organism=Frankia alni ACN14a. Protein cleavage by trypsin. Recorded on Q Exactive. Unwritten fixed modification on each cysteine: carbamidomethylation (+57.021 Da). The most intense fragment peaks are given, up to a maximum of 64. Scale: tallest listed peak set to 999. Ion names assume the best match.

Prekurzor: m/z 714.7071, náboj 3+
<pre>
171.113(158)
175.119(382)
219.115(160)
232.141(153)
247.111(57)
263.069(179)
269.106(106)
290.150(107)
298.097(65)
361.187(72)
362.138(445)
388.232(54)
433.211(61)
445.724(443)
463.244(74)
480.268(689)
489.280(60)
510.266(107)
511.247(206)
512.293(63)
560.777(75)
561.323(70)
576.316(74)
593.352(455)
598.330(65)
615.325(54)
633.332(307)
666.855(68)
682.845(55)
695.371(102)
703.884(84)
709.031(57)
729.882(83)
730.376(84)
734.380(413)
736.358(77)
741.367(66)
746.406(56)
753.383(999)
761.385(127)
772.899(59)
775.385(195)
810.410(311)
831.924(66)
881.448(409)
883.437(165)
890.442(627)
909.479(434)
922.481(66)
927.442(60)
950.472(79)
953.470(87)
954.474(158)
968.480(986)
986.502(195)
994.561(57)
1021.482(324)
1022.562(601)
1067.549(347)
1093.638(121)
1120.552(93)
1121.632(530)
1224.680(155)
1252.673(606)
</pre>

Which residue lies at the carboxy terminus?
Residue: arginine (R).

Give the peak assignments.
y1 +R at 175.119 | y4 +PAH at 480.268 | y5 +L at 593.352 | y6 +C at 753.383 | y7 +H at 890.442 | y7++ at 445.724 | y8 +M at 1021.482 | y8++ at 511.247 | y9 +V at 1120.552 | y9++ at 560.777 | y11++ +VL at 666.855 | y13++ +PD at 772.899 | y17++ at 986.502 | b2 +AV at 171.113 | b6 at 598.330 | b8 +PD at 810.410 | b9 +V at 909.479 | b10 +L at 1022.562 | b11 +V at 1121.632 | b11++ at 561.323 | b12 +M at 1252.673 | b14++ +HC at 775.385 | b15++ +L at 831.924 | y4-NH3 at 463.244 | y6-NH3 at 736.358 | a10 at 994.561 | a11 at 1093.638 | a12 at 1224.680 | precursor-NH3+++ at 709.031 | MH internal at 269.106 | HC internal at 298.097

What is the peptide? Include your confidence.
AVEAARPDVLVMHCLPAHR
Reliability: confident
Not ruled out: n/a